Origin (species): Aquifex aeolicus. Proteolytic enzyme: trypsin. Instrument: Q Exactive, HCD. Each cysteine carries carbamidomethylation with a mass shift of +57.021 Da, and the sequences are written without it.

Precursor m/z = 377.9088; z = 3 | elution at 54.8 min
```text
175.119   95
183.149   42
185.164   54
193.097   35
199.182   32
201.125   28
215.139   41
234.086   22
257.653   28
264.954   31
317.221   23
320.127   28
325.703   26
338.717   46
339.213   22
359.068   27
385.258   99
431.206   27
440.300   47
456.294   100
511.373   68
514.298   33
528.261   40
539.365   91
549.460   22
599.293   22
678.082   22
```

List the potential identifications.
RLLGVHAPIR
Assignment confidence: confident, 99%

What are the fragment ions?
175.119 y_1 | 338.717 b_6++ | 385.258 y_3 | 440.300 b_4 | 456.294 y_4 | 511.373 a_5 | 539.365 b_5